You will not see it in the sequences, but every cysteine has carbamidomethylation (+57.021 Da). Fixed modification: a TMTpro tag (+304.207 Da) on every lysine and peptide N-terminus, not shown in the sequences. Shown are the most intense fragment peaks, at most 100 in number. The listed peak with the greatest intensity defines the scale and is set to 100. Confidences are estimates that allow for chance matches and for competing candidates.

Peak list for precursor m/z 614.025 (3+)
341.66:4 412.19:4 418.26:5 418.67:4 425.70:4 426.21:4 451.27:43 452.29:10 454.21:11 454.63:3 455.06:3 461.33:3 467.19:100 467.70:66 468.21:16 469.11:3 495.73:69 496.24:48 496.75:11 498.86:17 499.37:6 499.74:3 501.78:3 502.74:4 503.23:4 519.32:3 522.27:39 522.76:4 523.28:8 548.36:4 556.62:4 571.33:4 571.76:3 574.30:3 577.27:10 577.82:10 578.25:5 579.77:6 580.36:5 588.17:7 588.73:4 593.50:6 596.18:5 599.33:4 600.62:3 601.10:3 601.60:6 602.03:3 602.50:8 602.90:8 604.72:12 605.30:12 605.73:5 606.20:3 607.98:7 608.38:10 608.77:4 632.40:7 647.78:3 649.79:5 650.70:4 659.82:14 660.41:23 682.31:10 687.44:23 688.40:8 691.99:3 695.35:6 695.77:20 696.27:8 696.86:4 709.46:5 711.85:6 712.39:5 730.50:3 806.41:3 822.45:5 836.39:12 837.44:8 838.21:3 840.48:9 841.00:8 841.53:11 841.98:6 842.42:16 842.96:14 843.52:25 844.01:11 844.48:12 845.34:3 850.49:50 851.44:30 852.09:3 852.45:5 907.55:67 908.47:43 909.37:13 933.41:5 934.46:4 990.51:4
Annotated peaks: 451.27 y1; 522.27 y2; 682.31 y3; 836.39 y5; 933.41 y6; 467.19 y6^2+; 990.51 y7; 495.73 y7^2+; 577.27 y8^2+; 461.33 b2; 574.30 b3; 687.44 b4; 850.49 b5; 907.55 b6; 454.21 b6^2+; 659.82 b10^2+; 608.38 precursor-18^3+; 452.29 y1 isotope; 688.40 b4 isotope; 837.44 y5 isotope; 851.44 b5 isotope; 908.47 b6 isotope
Match: GVLLYGPPGCAK
Confidence: secure, 99%
Other contenders: none
Elemental formula: C72[13C]14H140N16[15N]4O21S
Bond coverage: 9 of 11
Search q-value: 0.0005
From protein: ATPase family gene 2 protein homolog B (AFG2B, Q9BVQ7)
Position in protein: 500-511
Protein's organism: Homo sapiens
Order not shown by the fragments: G1-V2, P8-G9

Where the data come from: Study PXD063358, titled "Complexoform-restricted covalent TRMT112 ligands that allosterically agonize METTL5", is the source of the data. Sample origin: Homo sapiens. Sample details: strain: Ramos; material: cells; extract: streptavidin enrichment of probe-labelled proteins (protein-directed ABPP); method: TMT multiplex, MS3, Orbitrap; multiplexed conditions: DMSO or competitors FWG-1A, FWG-1B, FWG-2A, FWG-2B (50 µM, 3 h) followed by alkyne probes FWG-3A, FWG-3B, FWG-4A, FWG-4B (10 µM, 1 h); fraction: 10. For digestion, trypsin was used. The data were collected using CID fragmentation. MS2 resolution: low (0.5 m/z tolerance).